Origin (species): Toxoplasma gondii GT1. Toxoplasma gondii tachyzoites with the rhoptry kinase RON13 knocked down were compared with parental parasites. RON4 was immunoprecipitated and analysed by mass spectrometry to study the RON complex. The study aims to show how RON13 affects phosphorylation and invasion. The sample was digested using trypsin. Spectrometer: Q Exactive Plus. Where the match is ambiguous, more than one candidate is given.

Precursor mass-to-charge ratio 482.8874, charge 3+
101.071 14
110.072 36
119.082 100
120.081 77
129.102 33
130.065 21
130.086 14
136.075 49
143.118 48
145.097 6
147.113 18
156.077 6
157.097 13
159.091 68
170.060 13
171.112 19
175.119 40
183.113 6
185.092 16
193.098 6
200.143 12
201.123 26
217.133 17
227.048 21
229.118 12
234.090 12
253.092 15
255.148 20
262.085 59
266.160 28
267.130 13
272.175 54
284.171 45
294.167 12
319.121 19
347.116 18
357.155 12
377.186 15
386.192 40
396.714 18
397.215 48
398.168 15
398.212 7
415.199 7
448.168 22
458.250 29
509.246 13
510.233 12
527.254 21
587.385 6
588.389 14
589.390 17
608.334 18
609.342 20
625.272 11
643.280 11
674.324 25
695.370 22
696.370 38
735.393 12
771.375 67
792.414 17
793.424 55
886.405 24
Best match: TC[Carbamidomethyl]WIDPFQDHK
Reliability: 0.99
Mods: carbamidomethylation on C2 | Molecular formula: C65H91N17O19S | Monoisotopic mass: 1445.6398 Da | Mass error: +0.4 ppm | Bonds covered: 8 of 10 | Source protein: Lengsin (TGGT1_273490, S7WJT1) | Organism: Toxoplasma gondii | Observed mass: 1445.640 Da
Fragment annotation:
  147.113 y1
  284.171 y2
  527.254 y4
  674.324 y5
  771.375 y6
  386.192 y6^2+
  886.405 y7
  262.085 b2
  448.168 b3
  129.102 y1-18
  130.086 y1-17
  266.160 y2-18
  509.246 y4-18
  510.233 y4-17
  377.186 y6-18^2+
  234.090 a2
  415.199 internal WID
  625.272 internal PFQDH
  101.071 immonium Q
  110.072 immonium H
  120.081 immonium F
  159.091 immonium W